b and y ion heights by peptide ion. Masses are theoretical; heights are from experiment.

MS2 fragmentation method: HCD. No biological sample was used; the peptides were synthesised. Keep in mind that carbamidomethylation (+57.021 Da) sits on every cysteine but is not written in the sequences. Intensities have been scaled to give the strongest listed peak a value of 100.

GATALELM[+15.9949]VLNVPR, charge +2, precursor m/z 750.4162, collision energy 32
129.066 3 b2
175.119 13 y1
230.114 29 b3
272.172 100 y2
301.151 36 b4
371.240 28 y3
414.235 15 b5
422.739 2 y7 2+
479.281 5 y8 2+
485.283 54 y4
543.277 15 b6
598.367 46 y5
600.344 1 y10 2+
656.361 7 b7
686.387 2 y12 2+
697.436 41 y6
803.397 5 b8
844.471 46 y7
902.465 6 b9
957.555 57 y8
1015.549 2 b10
1086.598 65 y9
1199.682 26 y10
1228.661 4 b12
1270.719 7 y11
1371.766 1 y12

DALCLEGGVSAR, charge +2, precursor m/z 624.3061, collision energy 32
175.119 14 y1
187.071 31 b2
246.156 4 y2
300.155 27 b3
333.188 15 y3
432.257 4 y4
460.186 12 b4
474.732 8 y9 2+
489.278 12 y5
531.274 2 y10 2+
546.299 77 y6
566.793 3 y11 2+
573.270 3 b5
675.342 100 y7
788.426 85 y8
948.457 78 y9
1061.541 7 y10

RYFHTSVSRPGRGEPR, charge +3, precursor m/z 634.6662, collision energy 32
175.119 9 y1
272.172 100 y2
458.236 3 y4
567.794 15 b9 2+
614.337 6 y5
722.881 6 b12 2+
751.392 26 b13 2+
768.411 6 y7
815.914 68 b14 2+
864.440 6 b15 2+
873.445 24 y15 2+